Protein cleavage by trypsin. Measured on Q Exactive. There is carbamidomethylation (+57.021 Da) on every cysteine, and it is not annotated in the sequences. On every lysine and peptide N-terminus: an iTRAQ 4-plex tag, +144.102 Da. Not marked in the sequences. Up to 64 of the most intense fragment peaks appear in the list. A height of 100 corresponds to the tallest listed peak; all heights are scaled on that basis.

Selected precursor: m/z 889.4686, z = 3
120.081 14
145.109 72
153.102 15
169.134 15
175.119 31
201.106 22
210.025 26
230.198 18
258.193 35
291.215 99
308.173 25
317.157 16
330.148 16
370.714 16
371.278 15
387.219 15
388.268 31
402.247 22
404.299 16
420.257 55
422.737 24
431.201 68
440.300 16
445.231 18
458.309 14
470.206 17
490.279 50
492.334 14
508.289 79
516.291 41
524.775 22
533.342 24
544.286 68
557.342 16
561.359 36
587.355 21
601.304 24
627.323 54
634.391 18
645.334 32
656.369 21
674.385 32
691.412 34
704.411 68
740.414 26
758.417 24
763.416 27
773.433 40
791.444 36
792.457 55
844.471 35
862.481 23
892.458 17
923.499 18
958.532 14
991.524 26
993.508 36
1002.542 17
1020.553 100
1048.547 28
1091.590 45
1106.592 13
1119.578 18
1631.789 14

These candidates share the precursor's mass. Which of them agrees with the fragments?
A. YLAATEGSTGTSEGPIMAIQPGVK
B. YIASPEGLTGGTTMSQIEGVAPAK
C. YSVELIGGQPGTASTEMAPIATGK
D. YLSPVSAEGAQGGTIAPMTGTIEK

D fits best.

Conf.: high
Ions assigned: 145.109 -> cleaved tag, 291.215 -> y1, 308.173 -> b1, 330.148 -> PMT internal, 402.247 -> y2-H2O, 420.257 -> y2, 490.279 -> b3-H2O, 508.289 -> b3, 533.342 -> y3, 601.304 -> PMTGTI internal, 634.391 -> y4, 674.385 -> y5-NH3, 691.412 -> y5, 704.411 -> b5, 773.433 -> b6-H2O, 791.444 -> b6, 792.457 -> y6, 844.471 -> b7-H2O, 862.481 -> b7, 923.499 -> y7, 991.524 -> b8, 1002.542 -> y8-H2O, 1020.553 -> y8, 1048.547 -> b9, 1091.590 -> y9, 1119.578 -> b10